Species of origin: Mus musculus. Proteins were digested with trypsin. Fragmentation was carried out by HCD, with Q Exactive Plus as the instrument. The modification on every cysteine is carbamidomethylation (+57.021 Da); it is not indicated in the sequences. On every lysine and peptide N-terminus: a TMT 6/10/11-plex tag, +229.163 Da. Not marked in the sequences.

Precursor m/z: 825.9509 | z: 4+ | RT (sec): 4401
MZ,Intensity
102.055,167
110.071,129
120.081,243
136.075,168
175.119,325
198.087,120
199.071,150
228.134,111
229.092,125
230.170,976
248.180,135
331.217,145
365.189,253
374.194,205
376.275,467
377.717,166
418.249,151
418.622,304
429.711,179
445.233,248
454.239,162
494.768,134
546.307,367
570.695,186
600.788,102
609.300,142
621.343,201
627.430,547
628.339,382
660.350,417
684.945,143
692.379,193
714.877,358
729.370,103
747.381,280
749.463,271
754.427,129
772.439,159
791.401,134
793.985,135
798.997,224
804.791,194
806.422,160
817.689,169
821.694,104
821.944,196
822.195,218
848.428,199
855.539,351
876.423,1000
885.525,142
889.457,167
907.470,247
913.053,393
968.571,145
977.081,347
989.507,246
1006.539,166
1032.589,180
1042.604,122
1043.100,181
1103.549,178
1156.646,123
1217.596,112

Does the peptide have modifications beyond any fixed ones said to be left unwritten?
No modifications to list.

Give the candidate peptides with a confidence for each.
TSQNSELNNMQDLVEDYKKK
Estimated confidence: 99%

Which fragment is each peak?
imm(E) 102.06
imm(Y) 136.08
int. LN 228.13
int. NN 229.09
tag ion 230.17
b1 331.22
y1 376.28
b2 418.25
y4+++ 418.62
b3 546.31
y8+++ 570.70
y4++ 627.43
b4 660.35
y5++ 684.95
b5-H2O 729.37
b5 747.38
y6++ 749.46
y7++ 799.00
p-NH3++++ 821.69
p-NH3++++ isotope 821.94
p-NH3++++ 2nd isotope 822.20
a6 848.43
y8++ 855.54
b6 876.42
y9++ 913.05
y10-NH3++ 968.57
y10++ 977.08
b7 989.51
y11++ 1042.60
y11++ isotope 1043.10
b8 1103.55
y13++ 1156.65
b9 1217.60